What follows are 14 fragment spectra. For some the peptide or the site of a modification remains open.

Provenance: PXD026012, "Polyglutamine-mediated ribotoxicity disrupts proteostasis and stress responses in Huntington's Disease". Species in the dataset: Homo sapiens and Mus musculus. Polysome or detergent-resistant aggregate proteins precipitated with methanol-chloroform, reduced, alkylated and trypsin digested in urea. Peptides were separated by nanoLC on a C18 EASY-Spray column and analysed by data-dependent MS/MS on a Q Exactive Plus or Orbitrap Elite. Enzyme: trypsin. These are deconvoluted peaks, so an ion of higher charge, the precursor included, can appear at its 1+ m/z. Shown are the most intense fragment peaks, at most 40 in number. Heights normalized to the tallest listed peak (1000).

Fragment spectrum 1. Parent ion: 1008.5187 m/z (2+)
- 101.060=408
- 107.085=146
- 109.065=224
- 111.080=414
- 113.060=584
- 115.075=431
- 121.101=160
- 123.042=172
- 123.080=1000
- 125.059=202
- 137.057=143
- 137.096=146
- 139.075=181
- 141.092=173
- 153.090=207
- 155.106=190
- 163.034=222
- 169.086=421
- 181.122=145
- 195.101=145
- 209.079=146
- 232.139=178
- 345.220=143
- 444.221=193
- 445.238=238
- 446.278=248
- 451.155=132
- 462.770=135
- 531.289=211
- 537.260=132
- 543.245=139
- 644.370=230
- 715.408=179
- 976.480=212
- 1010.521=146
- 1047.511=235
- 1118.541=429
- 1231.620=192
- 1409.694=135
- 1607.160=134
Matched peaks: y2 at 232.139, y3 at 345.220, y5 at 531.289, y6 at 644.370, y7 at 715.408, y9 at 976.480, y10 at 1047.511, y11 at 1118.541, y12 at 1231.620
Putative peptide: DSTSPLLAIAAC[Carbamidomethyl]TALGEIGR
Conf.: highly likely, 85%
PTMs: carbamidomethylation on C12; Elemental formula: C85H146N24O30S; Calculated mass: 2015.0357 Da; Intensity explained: 21%; Precursor neutral mass: 2015.023 Da

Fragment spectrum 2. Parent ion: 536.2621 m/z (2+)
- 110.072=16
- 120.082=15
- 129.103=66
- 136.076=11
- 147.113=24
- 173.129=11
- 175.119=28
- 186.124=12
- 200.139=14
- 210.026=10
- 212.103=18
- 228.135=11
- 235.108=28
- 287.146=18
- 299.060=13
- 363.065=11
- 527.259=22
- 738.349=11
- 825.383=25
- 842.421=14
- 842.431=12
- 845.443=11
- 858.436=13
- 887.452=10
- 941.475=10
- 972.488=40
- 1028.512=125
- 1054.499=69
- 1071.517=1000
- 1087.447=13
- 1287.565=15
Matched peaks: y1 at 175.119, y7 at 842.421, y8 at 941.475, y6-NH3 at 738.349, y7-NH3 at 825.383, b2-H2O at 212.103, precursor-H2O^2+ at 527.259, precursor at 1071.517, imm Y at 136.076
Putative peptide: [Carbamyl]-SVSSSSYRR
Conf.: about even, 40%
Precursor neutral mass: 1070.510 Da

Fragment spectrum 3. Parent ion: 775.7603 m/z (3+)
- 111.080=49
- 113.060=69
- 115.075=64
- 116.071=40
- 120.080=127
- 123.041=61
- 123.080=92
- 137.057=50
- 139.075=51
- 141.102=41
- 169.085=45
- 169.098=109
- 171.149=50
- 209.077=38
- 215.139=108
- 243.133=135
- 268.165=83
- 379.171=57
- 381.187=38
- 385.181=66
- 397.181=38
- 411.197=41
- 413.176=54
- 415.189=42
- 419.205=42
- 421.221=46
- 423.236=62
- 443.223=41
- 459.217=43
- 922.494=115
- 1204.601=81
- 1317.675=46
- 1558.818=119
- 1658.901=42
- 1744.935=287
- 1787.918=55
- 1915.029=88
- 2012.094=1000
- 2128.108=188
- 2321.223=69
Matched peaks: no assignments
Putative peptide: unknown
Precursor neutral mass: 2324.259 Da

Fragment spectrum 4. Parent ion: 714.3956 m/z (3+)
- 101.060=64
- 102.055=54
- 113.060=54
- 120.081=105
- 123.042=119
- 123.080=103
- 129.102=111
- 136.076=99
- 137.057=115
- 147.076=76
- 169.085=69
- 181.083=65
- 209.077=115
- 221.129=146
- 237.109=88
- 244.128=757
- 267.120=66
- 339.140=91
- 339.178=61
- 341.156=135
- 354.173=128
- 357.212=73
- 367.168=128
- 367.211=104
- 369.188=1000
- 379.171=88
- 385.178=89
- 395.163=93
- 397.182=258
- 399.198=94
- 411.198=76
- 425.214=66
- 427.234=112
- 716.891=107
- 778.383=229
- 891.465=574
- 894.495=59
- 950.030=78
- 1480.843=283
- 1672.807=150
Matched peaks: no assignments
Putative peptide: not identified
Precursor neutral mass: 2140.165 Da

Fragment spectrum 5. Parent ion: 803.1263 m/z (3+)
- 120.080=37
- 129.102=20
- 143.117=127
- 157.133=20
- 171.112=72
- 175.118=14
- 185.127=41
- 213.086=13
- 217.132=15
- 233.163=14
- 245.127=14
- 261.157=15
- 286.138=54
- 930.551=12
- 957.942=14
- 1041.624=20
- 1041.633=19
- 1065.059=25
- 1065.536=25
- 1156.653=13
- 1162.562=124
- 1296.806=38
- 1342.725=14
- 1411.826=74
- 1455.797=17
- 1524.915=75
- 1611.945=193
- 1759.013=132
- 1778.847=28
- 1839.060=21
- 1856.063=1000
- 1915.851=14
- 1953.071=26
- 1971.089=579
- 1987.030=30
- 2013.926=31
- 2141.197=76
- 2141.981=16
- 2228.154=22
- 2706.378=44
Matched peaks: no assignments
Putative peptide: no confident match
Precursor neutral mass: 2406.357 Da

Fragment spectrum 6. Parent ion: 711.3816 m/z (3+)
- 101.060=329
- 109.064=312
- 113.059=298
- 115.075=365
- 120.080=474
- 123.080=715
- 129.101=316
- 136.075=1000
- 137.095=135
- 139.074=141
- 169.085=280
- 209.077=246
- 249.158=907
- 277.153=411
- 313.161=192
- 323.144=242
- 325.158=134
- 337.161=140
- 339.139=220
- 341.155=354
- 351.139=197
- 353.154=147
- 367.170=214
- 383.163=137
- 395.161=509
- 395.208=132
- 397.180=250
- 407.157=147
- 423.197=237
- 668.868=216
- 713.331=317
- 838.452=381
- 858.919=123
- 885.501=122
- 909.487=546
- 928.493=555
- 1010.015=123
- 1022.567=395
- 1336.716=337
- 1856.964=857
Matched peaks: y7 at 838.452, y8 at 909.487, y9 at 1022.567, y13 at 1336.716, y13^2+ at 668.868, y17^2+ at 928.493, y18^2+ at 1010.015, b2 at 277.153, y1-H2O at 129.101, a2 at 249.158, imm F at 120.080, imm Y at 136.075
Putative peptide: LYSTW[Dioxidation]IGGSILASLDTFKK
Conf.: less likely, 35%
Precursor neutral mass: 2131.123 Da

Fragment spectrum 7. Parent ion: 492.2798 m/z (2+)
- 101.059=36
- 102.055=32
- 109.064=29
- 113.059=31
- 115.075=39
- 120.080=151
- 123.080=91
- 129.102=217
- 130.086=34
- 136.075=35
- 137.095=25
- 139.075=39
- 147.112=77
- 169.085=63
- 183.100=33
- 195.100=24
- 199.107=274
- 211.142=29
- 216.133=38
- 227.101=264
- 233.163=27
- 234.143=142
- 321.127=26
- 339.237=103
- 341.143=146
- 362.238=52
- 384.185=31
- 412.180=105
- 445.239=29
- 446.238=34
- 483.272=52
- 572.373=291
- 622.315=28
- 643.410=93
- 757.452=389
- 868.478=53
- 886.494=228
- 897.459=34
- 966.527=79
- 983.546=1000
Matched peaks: y1 at 147.112, y2 at 234.143, y3 at 362.238, y5 at 572.373, y6 at 643.410, y7 at 757.452, y8 at 886.494, b2 at 227.101, b3 at 341.143, b4 at 412.180, b6 at 622.315, y1-H2O at 129.102, y1-NH3 at 130.086, y2-H2O at 216.133, y8-H2O at 868.478, a2 at 199.107, a4 at 384.185, precursor-H2O^2+ at 483.272, precursor at 983.546, PL internal at 211.142, PLK internal at 339.237, imm E at 102.055
Putative peptide: PENAPLKSK
Conf.: almost certain, 99%
PTMs: none; Elemental formula: C43H74N12O14; Calculated mass: 982.5447 Da; Intensity explained: 82%; Source protein: Cofilin-1 (Cfl1, P18760); Precursor neutral mass: 982.545 Da

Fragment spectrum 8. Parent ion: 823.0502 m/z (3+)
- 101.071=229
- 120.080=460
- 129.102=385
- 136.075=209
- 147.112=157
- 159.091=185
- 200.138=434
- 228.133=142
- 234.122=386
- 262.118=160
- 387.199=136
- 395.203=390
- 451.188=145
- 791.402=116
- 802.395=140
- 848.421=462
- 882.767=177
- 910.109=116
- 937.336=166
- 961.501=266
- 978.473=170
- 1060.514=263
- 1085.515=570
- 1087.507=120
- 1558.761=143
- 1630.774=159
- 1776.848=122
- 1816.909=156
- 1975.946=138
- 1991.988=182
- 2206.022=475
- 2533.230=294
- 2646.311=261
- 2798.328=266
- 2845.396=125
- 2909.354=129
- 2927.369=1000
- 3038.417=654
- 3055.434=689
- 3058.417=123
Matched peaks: no assignments
Putative peptide: none found
Precursor neutral mass: 2466.129 Da

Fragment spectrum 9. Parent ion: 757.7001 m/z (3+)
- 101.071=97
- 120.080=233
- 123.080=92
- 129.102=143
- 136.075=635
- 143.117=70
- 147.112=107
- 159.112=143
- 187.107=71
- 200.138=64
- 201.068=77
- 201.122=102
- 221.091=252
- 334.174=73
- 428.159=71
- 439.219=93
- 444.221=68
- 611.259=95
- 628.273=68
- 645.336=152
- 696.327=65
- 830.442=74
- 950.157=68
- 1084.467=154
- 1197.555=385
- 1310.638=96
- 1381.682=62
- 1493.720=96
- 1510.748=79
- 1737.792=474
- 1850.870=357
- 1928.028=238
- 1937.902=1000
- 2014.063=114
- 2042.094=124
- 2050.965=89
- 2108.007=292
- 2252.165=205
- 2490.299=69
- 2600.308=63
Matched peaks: no assignments
Putative peptide: not identified
Precursor neutral mass: 2270.078 Da

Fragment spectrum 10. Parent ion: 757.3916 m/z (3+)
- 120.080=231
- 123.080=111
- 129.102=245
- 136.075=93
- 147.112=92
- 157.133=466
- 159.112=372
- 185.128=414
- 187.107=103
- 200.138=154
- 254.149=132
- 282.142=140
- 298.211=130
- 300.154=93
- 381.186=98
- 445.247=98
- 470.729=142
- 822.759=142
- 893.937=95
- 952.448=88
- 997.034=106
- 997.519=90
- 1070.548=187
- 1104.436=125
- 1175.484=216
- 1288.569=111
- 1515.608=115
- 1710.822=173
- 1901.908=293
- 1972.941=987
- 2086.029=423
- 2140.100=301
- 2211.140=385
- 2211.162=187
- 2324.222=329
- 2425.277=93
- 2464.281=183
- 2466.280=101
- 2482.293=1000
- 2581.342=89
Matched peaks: no assignments
Putative peptide: none found
Precursor neutral mass: 2269.153 Da

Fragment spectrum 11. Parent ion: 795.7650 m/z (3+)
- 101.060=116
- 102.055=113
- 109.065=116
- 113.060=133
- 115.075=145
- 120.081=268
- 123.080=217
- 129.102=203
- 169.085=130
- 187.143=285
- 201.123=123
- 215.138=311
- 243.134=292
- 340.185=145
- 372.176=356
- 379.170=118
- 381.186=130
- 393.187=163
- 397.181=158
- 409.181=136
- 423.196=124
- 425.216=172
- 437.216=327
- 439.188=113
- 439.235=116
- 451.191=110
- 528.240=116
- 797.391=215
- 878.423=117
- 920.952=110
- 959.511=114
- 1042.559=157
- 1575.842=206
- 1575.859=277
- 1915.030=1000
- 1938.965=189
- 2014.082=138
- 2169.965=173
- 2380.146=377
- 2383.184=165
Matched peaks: y13 at 1575.859, y16 at 1915.030, b2 at 243.134, b3 at 372.176, y1-H2O at 129.102, a2 at 215.138, PEL internal at 340.185, imm E at 102.055
Putative peptide: IEEVPELPLVVEDKVEGYK[Lactyl]K
Conf.: less likely, 20%
Other candidates: IEEVPELPLVVEDK[Lactyl]VEGYKK (less likely, 10%)
Precursor neutral mass: 2384.273 Da

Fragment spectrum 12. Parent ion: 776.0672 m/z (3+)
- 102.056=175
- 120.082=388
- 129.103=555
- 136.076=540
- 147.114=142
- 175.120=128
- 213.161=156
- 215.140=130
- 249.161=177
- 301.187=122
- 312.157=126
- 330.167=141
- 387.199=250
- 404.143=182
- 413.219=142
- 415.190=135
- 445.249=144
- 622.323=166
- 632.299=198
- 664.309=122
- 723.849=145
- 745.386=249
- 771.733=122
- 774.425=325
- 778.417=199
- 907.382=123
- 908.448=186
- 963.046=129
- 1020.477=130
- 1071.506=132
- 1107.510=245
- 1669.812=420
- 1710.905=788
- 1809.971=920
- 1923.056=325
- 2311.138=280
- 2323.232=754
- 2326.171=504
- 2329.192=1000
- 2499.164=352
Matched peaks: no assignments
Putative peptide: no confident match
Precursor neutral mass: 2325.180 Da

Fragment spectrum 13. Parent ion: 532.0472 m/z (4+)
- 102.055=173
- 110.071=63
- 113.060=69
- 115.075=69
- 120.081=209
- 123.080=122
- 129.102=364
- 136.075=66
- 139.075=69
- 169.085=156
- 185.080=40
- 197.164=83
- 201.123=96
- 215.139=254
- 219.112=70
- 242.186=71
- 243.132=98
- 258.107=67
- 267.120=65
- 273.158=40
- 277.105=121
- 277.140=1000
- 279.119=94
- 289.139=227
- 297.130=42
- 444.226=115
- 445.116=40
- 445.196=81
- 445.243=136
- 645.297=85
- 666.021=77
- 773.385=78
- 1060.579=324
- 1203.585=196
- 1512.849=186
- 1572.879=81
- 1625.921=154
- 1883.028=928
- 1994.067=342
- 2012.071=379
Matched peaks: no assignments
Putative peptide: unidentified
Precursor neutral mass: 2124.160 Da

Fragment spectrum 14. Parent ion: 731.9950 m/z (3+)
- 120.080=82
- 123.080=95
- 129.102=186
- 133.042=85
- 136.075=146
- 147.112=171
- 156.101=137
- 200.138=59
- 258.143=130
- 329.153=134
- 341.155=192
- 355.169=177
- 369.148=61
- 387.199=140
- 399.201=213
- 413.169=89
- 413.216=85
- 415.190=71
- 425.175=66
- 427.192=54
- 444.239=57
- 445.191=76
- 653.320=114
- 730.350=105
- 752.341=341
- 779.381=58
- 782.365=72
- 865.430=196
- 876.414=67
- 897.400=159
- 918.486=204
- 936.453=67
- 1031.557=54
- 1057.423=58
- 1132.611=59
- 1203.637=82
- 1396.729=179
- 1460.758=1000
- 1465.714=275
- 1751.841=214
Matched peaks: y1 at 147.112, y5 at 653.320, y6 at 782.365, y7 at 897.400, y8 at 1057.423, b6 at 752.341, b7 at 865.430, b8 at 936.453, y1-H2O at 129.102, imm C(cam) at 133.042, imm Y at 136.075
Putative peptide: [Carbamyl]-QAHLC[Carbamidomethyl]VLASNC[Carbamidomethyl]DEPM[Oxidation]YVK
Conf.: less likely, 35%
Precursor neutral mass: 2192.963 Da